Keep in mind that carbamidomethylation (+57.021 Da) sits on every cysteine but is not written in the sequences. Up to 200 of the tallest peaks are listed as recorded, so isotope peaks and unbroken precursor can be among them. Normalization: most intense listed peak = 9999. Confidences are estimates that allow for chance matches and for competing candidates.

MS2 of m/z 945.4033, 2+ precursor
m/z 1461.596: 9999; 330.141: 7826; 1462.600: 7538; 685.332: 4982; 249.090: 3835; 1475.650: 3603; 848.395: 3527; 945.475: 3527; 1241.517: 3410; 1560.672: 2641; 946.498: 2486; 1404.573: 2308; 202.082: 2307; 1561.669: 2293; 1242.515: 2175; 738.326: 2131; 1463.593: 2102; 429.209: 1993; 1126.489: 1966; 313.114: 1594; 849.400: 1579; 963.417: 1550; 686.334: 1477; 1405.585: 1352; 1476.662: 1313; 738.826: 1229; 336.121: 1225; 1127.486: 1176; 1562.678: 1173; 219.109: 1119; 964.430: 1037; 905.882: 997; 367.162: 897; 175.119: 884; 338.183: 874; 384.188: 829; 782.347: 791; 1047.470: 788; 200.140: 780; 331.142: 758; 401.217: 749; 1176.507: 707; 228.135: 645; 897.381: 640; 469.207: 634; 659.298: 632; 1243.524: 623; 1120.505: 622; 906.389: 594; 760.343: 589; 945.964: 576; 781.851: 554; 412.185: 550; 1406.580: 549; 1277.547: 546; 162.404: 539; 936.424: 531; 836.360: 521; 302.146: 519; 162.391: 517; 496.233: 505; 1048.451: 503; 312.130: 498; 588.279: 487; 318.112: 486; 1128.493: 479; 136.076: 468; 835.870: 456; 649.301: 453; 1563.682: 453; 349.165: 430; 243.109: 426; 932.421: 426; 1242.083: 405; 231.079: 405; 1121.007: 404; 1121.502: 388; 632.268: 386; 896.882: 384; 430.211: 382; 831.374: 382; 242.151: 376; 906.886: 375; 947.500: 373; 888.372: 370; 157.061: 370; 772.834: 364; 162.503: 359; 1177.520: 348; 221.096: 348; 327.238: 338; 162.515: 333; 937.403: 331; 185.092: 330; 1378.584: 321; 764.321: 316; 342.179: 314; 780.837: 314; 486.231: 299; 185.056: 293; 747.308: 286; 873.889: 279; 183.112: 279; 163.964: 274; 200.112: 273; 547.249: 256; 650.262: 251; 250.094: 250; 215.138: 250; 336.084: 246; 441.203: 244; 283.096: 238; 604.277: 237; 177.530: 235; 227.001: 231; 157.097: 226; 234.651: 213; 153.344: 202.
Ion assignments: y1 (175.119); y2 (338.183); y4 (588.279); y5 (685.332); y6 (848.395); y7 (963.417); y8 (1126.489); y9 (1241.517); y10 (1404.573); y11 (1461.596); y12 (1560.672); y12 2+ (780.837); b2 (202.082); b3 (330.141); b4 (429.209); b5 (486.231); b6 (649.301); b7 (764.321); y6-NH3 (831.374); y13-NH3 2+ (836.360); b2-NH3 (185.056); b3-H2O (312.130); b3-NH3 (313.114); b4-NH3 (412.185); b5-NH3 (469.207); b6-NH3 (632.268); a3 (302.146); a4 (401.217); VG internal (157.097); PS internal (185.092); QV-CO internal (200.140); QV internal (228.135); NQ internal (243.109); GYD internal (336.121); NQV internal (342.179); imm Y (136.076); b3 isotope (331.142); b4 isotope (430.211); y5 isotope (686.334); y6 isotope (849.400); y8 isotope (1127.486); y8 2nd isotope (1128.493); y9 isotope (1242.515); y9 2nd isotope (1243.524); y10 isotope (1405.585); y10 2nd isotope (1406.580); y11 isotope (1462.600); y11 2nd isotope (1463.593); y12 isotope (1561.669); y12 2nd isotope (1562.678); y12 3rd isotope (1563.682)
Proposed peptide: SNQVGYDYDYPSYYR (confidence 99%)
Modified residues: none; Chemical formula: C86H112N20O29; Precursor error: +0.9 ppm; Share of listed intensity explained: 64%; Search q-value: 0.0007; Order not shown by the fragments: S1-N2, S12-Y13

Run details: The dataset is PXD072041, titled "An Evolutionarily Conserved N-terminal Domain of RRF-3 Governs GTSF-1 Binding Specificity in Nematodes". Species listed for the study: Caenorhabditis briggsae and Pristionchus pacificus. Experimental condition: material: whole animals (gravid adults); genotype: wild type; treatment: IgG control (rabbit IgG); time: adult; extract: immunoprecipitation. The digest was prepared with trypsin. Instrument = Q Exactive Plus; fragmentation = HCD.